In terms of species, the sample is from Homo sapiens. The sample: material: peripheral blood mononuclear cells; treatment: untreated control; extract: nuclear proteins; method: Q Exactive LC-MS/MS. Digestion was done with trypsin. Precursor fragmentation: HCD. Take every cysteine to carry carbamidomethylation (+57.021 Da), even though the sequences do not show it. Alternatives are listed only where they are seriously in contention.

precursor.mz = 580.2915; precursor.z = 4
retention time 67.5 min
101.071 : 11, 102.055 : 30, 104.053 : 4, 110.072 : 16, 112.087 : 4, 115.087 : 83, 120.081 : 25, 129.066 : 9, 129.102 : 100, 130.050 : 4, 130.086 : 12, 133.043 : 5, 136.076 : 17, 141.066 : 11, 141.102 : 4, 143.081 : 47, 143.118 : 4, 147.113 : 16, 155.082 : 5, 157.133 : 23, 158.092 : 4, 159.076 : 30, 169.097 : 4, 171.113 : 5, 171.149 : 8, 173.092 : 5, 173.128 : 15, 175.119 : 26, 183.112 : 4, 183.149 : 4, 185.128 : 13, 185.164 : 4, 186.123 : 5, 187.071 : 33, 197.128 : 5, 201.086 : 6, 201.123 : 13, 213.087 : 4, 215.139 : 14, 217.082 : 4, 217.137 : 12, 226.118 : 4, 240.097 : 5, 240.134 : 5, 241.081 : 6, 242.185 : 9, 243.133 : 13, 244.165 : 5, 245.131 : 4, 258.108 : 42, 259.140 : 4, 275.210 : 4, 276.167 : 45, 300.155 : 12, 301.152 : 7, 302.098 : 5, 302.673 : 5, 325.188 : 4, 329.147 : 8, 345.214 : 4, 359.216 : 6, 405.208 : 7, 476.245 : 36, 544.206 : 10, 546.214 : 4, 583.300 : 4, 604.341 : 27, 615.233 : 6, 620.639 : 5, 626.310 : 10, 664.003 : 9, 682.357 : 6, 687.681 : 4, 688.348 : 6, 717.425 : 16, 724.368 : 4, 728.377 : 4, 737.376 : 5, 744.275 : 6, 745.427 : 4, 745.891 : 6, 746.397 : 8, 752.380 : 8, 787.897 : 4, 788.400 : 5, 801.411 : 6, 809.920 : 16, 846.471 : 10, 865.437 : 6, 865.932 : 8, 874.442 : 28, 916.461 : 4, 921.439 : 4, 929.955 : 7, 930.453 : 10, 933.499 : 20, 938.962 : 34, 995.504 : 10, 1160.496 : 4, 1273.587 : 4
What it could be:
1. AADALEEQQRCISELKAETR (99%)
Calculated monoisotopic mass: 2317.1332 Da
Precursor mass error: +1.6 ppm
Explained intensity: 66%
Backbone bonds with an ion: 15 of 19
From protein: Nuclear mitotic apparatus protein 1 (NUMA1, Q14980)
Precursor neutral mass: 2317.137 Da
Fragment ions: {"y1": 175.119, "y2": 276.167, "y3": 405.208, "y4": 476.245, "y5": 604.341, "y5++": 302.673, "y6": 717.425, "y6++": 359.216, "y7": 846.471, "y8": 933.499, "y12++": 745.891, "y13++": 809.920, "y14++": 874.442, "y14+++": 583.300, "y15++": 938.962, "y15+++": 626.310, "y16++": 995.504, "y16+++": 664.003, "y17+++": 687.681, "b2": 143.081, "b3": 258.108, "b4": 329.147, "y1-NH3": 158.092, "y2-NH3": 259.140, "y12-NH3++": 737.376, "y13-NH3++": 801.411, "y14-H2O++": 865.437, "y14-NH3++": 865.932, "y15-H2O++": 929.955, "y15-NH3++": 930.453, "b3-H2O": 240.097, "a2": 115.087, "a4": 301.152, "int. AL-CO": 157.133, "int. AD-CO": 159.076, "int. AE-CO": 173.092, "int. IS-CO": 173.128, "int. IS-H2O": 183.112, "int. AL": 185.128, "int. AD": 187.071, "int. AE": 201.086, "int. IS": 201.123, "int. LE-CO": 215.139, "int. SE": 217.082, "int. LK": 242.185, "int. LE": 243.133, "int. DAL": 300.155, "imm. Q": 101.071, "imm. E": 102.055, "imm. R-NH3": 112.087, "imm. C(cam)": 133.043, "y12++ isotope": 746.397}